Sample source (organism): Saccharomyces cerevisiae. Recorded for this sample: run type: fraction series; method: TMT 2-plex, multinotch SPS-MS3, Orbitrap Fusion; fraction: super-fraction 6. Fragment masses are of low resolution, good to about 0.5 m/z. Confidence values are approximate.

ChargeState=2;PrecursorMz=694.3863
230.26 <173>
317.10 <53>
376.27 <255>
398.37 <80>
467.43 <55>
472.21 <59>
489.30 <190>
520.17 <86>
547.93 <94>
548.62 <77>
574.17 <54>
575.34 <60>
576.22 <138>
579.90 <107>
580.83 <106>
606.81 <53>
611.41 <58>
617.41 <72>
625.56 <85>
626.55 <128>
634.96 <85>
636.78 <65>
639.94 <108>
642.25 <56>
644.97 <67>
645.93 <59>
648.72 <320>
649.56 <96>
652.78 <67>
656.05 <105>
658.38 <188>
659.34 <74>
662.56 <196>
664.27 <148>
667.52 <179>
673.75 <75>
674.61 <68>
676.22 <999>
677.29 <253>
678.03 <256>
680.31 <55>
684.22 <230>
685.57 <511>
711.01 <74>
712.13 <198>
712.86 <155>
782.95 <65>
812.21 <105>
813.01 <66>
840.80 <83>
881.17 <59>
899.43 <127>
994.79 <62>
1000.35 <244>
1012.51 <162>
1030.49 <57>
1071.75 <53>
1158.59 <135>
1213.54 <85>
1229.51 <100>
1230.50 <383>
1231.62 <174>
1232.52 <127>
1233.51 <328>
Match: (+229.16)-SAC(+57.02)YTSLK(+229.16)
How sure: high
Modifications: a TMT 6/10/11-plex tag on the N-terminus, carbamidomethylation on C3 and a TMT 6/10/11-plex tag on K8 | Mass error: -0.2 ppm | Intensity explained: 21% | Bonds covered: 5 of 7 | Organism: Saccharomyces cerevisiae | Neutral mass: 1386.758 Da | Residues whose order the peaks leave open: C3-T5
Assignments:
  317.10 b1
  376.27 y1
  472.21 y2-NH3
  489.30 y2
  520.17 a3
  576.22 y3
  685.57 p-H2O 2+
  812.21 b5
  899.43 b6
  1000.35 y6
  1012.51 b7